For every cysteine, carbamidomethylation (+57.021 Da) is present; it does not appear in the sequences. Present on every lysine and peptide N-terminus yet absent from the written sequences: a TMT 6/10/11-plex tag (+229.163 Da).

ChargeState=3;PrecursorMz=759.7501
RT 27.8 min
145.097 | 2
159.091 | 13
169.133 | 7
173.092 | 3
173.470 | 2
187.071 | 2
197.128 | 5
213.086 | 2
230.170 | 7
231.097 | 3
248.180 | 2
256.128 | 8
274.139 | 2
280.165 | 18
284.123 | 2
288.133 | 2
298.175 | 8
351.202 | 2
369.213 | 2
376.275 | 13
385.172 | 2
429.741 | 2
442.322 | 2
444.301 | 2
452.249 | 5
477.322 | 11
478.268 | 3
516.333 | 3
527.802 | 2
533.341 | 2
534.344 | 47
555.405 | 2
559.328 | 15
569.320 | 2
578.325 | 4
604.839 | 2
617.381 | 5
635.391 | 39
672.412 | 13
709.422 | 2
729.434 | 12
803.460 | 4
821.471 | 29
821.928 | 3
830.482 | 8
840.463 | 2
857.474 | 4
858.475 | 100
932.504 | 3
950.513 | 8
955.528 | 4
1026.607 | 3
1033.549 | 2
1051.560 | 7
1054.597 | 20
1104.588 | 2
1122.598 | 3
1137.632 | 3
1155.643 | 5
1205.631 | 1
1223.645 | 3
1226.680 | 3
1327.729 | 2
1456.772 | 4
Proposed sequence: TLDIGEPVTATEWTGTK
Estimated probability: 99%
Molecular formula: C96[13C]8H167N21[15N]2O33 | Monoisotopic mass: 2276.2306 Da | Precursor mass error: -0.9 ppm | Explained intensity: 92% | Bonds covered: 15 of 16 | Protein: Pre-mRNA-processing factor 19 (CTHT_0072540, G0SFY0) | Taxon: Chaetomium thermophilum | Observed mass: 2276.228 Da | Order not fixed by the main ion series: T1-L2
Ion assignments:
145.097 | 2 <int(TA-CO)>
159.091 | 13 <immonium W>
169.133 | 7 <int(PV-CO)>
173.092 | 3 <int(TA)>
173.470 | 2 <unknown>
187.071 | 2 <int(GE)>
197.128 | 5 <int(PV)>
213.086 | 2 <int(TE-H2O)>
230.170 | 7 <intact tag>
231.097 | 3 <int(TE)>
248.180 | 2 <unknown>
256.128 | 8 <int(TAT-H2O)>
274.139 | 2 <int(TAT)>
280.165 | 18 <int(PVT-H2O)>
284.123 | 2 <int(GEP)>
288.133 | 2 <int(WT)>
298.175 | 8 <int(PVT)>
351.202 | 2 <unknown>
369.213 | 2 <int(PVTA)>
376.275 | 13 <y1>
385.172 | 2 <unknown>
429.741 | 2 <unknown>
442.322 | 2 <unknown>
444.301 | 2 <b2>
452.249 | 5 <unknown>
477.322 | 11 <y2>
478.268 | 3 <unknown>
516.333 | 3 <y3-H2O>
527.802 | 2 <unknown>
533.341 | 2 <unknown>
534.344 | 47 <y3>
555.405 | 2 <unknown>
559.328 | 15 <b3>
569.320 | 2 <unknown>
578.325 | 4 <unknown>
604.839 | 2 <unknown>
617.381 | 5 <y4-H2O>
635.391 | 39 <y4>
672.412 | 13 <b4>
709.422 | 2 <unknown>
729.434 | 12 <b5>
803.460 | 4 <y5-H2O>
821.471 | 29 <y5>
821.928 | 3 <unknown>
830.482 | 8 <a6>
840.463 | 2 <b6-H2O>
857.474 | 4 <unknown>
858.475 | 100 <b6>
932.504 | 3 <y6-H2O>
950.513 | 8 <y6>
955.528 | 4 <b7>
1026.607 | 3 <a8>
1033.549 | 2 <y7-H2O>
1051.560 | 7 <y7>
1054.597 | 20 <b8>
1104.588 | 2 <y8-H2O>
1122.598 | 3 <y8>
1137.632 | 3 <b9-H2O>
1155.643 | 5 <b9>
1205.631 | 1 <y9-H2O>
1223.645 | 3 <y9>
1226.680 | 3 <b10>
1327.729 | 2 <b11>
1456.772 | 4 <b12>

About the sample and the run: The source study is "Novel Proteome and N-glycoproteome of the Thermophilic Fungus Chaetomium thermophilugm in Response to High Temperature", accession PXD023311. Sample: Thermochaetoides thermophila. Sample conditions: strain: CGMCC 3.17990; material: mycelium; medium: CCM medium; time: 3 days growth; temperature: 30, 50 and 55 °C mixed in one TMT set; fraction: 16. Digestion of the proteins employed trypsin. Fragmentation: HCD; instrument: Q Exactive Plus.